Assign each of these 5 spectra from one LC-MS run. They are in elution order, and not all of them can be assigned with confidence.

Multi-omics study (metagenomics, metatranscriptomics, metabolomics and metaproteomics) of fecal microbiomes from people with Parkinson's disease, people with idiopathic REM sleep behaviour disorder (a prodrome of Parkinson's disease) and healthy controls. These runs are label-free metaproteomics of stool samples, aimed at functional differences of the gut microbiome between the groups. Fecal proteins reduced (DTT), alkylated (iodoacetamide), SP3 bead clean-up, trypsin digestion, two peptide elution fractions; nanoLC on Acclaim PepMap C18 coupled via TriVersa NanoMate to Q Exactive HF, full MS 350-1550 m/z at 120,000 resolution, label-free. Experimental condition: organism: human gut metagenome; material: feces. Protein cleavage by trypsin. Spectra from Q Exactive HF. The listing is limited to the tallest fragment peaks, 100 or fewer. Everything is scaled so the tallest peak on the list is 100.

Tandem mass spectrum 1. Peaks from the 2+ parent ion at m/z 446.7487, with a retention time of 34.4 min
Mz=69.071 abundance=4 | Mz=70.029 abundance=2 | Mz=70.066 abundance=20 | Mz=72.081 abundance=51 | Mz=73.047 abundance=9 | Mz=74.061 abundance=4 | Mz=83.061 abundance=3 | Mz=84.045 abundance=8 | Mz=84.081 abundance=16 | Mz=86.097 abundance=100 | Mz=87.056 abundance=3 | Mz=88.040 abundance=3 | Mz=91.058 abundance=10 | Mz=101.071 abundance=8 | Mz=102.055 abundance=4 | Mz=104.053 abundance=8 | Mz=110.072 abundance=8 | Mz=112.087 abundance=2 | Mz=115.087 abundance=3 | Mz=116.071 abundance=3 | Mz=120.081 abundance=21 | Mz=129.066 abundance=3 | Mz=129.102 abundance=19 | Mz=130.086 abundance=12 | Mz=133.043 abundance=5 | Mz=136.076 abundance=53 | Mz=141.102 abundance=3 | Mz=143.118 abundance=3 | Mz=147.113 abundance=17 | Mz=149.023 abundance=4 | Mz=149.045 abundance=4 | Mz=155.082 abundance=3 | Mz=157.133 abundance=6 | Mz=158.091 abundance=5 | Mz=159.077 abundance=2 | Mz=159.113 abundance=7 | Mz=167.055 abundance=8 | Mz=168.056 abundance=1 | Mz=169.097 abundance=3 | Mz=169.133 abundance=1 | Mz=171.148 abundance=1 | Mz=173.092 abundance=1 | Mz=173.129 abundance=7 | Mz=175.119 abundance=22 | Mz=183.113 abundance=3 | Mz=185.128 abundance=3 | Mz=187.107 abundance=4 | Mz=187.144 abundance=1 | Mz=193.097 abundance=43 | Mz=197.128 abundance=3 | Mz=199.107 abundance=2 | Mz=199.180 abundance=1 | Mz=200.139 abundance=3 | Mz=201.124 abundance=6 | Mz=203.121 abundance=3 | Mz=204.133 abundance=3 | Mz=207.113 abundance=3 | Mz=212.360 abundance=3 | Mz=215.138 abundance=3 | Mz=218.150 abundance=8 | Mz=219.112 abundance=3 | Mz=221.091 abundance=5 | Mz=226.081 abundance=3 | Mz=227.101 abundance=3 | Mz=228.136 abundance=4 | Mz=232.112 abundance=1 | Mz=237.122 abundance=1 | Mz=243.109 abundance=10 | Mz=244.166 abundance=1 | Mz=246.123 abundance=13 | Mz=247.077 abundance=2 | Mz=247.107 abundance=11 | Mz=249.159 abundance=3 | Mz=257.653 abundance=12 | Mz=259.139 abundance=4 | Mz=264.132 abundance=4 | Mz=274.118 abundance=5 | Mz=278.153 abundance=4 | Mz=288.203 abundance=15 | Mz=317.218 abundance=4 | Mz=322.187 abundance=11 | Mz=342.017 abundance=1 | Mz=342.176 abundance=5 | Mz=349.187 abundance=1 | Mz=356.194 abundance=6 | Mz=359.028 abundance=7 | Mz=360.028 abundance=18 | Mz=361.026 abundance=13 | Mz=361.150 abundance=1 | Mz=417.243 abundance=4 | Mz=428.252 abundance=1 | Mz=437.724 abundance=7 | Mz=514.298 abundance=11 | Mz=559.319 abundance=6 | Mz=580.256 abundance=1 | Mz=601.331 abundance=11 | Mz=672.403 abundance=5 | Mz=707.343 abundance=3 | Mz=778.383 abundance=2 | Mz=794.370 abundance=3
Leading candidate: KYSPEIR - 70%
What each peak is: 86.097 Imm-L/I, 136.076 Imm-Y, 175.119 y1, 70.066 Imm-P, 84.081 Imm-K-NH3, 288.203 y2, 257.653 y4²⁺, 514.298 y4, 601.331 y5, 84.045 Imm-E-H2O, 158.091 y1-NH3, 417.243 y3, 102.055 Imm-E, 112.087 Imm-R-NH3

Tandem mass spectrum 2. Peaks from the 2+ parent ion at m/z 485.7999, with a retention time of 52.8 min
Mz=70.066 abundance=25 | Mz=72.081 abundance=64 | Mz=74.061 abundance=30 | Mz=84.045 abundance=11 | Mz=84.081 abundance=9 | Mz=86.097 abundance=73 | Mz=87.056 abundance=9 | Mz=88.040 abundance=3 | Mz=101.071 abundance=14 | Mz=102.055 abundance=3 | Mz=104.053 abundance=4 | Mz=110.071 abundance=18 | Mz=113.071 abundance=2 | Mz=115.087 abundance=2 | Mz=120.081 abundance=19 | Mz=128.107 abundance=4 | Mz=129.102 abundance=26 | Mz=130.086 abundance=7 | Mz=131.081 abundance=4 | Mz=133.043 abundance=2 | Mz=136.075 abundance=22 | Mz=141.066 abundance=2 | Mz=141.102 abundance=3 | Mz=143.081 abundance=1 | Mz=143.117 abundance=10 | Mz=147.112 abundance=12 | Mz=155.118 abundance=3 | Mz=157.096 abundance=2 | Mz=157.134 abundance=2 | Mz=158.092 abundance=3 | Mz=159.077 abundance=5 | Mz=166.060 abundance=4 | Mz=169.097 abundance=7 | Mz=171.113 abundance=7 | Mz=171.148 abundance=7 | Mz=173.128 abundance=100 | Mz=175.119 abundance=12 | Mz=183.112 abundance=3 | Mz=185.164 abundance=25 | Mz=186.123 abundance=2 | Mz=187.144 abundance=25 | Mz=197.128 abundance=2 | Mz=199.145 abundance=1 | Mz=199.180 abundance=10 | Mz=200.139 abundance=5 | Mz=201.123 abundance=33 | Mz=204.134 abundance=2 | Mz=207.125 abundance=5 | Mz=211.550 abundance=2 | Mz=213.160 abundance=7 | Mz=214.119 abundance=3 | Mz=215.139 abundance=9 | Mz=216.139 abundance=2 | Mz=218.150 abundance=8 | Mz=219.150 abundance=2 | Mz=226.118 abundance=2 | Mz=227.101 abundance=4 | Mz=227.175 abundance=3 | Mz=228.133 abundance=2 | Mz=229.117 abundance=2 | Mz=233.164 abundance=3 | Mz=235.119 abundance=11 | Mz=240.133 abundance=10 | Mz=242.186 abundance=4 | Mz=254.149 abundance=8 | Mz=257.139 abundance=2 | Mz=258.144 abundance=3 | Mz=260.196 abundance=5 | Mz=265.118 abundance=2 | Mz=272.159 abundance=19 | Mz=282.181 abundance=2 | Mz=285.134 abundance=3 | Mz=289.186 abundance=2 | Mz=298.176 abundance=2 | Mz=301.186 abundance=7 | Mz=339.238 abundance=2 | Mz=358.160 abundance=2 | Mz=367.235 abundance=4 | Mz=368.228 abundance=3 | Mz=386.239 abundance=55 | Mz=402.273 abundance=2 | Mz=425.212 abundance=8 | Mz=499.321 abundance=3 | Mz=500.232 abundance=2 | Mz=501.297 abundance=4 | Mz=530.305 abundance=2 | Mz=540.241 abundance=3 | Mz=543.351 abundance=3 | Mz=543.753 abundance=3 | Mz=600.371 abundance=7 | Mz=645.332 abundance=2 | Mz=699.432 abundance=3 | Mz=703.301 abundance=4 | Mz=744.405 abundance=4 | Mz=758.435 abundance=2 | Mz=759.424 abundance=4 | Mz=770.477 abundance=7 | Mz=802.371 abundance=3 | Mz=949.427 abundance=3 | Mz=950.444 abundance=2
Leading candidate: TVAVTIPAAK - 99%
PTMs: none | Molecular formula: C44H79N11O13 | Theoretical neutral mass: 969.5859 Da | Explained intensity: 64% | Backbone bonds with an ion: 8 of 9
What each peak is: 173.128 a2, 86.097 Imm-L/I, 72.081 Imm-V, 386.239 y4, 201.123 b2, 74.061 a1, 129.102 y1-H2O, 70.066 Imm-P, 187.144 int. TI-CO, 272.159 b3, 147.112 y1, 143.117 int. VA-CO, 240.133 int. PAA, 84.081 Imm-K-NH3, 215.139 int. TI, 254.149 b3-H2O, 218.150 y2, 130.086 y1-NH3, 600.371 y6, 169.097 int. PA, 171.113 int. VA, 770.477 y8, 200.139 y2-H2O, 499.321 y5, 368.228 y4-H2O, 699.432 y7, 183.112 b2-H2O, 141.102 int. PA-CO, 289.186 y3, 115.087 int. AA-CO, 219.150 y2+i, 197.128 int. TI-H2O, 282.181 int. IPA, 143.081 int. AA

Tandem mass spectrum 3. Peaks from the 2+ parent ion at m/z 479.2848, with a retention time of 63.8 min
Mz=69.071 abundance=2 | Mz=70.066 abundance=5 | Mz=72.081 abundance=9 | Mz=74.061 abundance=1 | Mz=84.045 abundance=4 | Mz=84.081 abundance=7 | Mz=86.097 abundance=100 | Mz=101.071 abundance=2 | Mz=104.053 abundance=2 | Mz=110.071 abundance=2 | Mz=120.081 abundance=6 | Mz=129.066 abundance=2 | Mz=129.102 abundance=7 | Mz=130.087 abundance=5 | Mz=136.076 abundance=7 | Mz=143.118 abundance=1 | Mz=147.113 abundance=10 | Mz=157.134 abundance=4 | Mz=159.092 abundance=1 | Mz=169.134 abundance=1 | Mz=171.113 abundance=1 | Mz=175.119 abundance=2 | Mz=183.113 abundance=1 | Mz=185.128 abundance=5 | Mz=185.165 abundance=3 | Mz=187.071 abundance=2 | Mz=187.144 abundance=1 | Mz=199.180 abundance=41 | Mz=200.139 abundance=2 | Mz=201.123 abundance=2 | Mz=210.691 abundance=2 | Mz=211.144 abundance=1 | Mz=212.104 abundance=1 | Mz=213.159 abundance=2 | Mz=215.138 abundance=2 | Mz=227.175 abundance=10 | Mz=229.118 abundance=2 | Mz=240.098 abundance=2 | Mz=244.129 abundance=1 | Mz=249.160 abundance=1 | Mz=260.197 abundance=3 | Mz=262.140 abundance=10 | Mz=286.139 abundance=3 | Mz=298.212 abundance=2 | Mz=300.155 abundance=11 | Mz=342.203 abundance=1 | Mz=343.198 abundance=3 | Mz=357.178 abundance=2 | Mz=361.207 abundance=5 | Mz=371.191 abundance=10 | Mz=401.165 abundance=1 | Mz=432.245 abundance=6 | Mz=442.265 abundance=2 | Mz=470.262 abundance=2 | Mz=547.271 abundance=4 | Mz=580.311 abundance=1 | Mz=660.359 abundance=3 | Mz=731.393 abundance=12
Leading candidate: QEIVDILK - 30% / LAIADLVDK - 20%
More than one peptide fits the precursor and some of the fragments.
What each peak is (top candidate): 86.097 Imm-L/I, 199.180 int. IL-CO, 371.191 b3, 227.175 int. IL, 147.113 y1, 72.081 Imm-V, 129.102 y1-H2O, 84.081 Imm-K-NH3, 130.087 y1-NH3, 84.045 Imm-E-H2O, 185.165 int. IV-CO, 260.197 y2, 343.198 a3, 442.265 a4, 229.118 int. DI, 101.071 a1, 470.262 b4, 201.123 int. DI-CO, 213.159 int. IV, 240.098 b2-H2O, 342.203 int. EIV

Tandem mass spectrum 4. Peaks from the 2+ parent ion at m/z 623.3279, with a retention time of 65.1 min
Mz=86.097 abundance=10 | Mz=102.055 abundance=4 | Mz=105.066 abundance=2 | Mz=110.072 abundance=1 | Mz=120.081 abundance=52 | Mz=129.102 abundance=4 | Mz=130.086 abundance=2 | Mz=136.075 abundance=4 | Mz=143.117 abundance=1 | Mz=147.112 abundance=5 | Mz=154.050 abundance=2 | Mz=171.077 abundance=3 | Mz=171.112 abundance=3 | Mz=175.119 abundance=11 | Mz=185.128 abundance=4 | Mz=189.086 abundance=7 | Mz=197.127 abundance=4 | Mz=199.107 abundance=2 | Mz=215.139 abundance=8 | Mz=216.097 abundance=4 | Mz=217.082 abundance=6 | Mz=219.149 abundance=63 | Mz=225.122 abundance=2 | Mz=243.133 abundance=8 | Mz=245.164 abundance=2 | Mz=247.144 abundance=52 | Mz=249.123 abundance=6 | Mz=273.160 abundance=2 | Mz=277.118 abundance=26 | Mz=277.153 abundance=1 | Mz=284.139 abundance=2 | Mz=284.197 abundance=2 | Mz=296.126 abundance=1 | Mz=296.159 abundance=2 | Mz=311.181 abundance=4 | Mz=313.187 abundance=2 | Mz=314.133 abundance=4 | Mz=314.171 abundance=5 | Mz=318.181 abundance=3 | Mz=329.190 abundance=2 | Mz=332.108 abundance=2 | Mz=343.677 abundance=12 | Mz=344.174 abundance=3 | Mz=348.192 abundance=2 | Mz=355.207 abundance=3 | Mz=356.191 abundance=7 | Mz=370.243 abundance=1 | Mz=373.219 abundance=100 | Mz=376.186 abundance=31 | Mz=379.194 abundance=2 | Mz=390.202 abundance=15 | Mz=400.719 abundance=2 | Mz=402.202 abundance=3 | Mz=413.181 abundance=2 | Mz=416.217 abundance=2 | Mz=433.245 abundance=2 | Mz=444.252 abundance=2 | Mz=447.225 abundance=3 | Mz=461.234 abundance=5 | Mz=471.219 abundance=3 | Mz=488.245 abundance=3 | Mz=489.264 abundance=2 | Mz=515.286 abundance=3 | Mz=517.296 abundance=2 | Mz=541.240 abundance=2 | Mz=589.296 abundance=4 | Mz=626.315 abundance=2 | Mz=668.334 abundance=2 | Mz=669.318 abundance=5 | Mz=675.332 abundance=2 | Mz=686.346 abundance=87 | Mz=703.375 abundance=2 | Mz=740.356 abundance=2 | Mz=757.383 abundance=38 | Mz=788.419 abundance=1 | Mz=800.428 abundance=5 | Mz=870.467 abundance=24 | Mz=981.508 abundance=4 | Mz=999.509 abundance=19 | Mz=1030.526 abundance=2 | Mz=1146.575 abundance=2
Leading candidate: unknown

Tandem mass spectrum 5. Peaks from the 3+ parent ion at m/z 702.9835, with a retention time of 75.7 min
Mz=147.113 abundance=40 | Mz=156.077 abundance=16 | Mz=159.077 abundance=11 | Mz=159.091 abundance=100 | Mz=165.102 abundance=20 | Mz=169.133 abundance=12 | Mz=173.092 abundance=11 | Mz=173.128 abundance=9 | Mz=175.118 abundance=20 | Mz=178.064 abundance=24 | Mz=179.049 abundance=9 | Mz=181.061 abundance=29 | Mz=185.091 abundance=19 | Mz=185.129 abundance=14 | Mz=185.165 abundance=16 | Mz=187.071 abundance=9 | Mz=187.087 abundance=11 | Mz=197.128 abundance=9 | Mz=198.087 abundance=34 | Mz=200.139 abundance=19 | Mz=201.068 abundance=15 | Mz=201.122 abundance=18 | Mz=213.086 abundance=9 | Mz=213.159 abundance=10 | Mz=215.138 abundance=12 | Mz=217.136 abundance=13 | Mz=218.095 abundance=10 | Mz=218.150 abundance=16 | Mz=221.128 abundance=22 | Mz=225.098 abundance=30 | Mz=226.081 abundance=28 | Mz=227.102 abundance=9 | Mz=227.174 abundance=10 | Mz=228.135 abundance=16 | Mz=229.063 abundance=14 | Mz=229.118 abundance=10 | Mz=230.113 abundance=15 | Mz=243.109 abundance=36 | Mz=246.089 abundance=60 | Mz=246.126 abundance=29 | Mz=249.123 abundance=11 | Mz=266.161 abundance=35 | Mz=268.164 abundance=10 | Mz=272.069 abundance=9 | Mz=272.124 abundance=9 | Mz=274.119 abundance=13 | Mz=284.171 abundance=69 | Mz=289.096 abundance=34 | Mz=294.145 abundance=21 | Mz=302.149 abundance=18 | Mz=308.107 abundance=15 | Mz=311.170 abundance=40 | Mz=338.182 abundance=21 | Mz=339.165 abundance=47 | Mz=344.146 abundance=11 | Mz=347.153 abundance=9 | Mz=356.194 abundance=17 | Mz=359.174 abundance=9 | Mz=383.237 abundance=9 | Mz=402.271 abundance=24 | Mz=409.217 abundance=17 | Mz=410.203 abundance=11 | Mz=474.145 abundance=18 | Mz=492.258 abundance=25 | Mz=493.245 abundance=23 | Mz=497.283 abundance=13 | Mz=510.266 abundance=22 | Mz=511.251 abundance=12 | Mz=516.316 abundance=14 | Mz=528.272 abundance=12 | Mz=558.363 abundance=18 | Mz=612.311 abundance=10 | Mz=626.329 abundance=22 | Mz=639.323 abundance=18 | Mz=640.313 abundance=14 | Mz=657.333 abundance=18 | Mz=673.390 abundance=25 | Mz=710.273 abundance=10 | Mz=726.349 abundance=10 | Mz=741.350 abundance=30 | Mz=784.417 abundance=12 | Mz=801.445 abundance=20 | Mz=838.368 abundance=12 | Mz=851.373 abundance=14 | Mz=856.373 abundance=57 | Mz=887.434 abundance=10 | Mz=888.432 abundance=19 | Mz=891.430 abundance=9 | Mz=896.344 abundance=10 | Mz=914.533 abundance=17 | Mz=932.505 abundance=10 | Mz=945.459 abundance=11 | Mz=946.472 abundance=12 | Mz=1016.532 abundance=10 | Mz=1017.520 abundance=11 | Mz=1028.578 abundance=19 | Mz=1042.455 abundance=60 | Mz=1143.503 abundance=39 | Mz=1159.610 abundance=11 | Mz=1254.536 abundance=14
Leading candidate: unknown
A peptide near this m/z would explain some peaks: MNMNLQDGVALAK [z=2] - 147.113 y1, 218.150 y2, 246.089 b2, 402.271 y4, 558.363 y6, 673.390 y7, 801.445 y8, 914.533 y9, 1028.578 y10, 1159.610 y11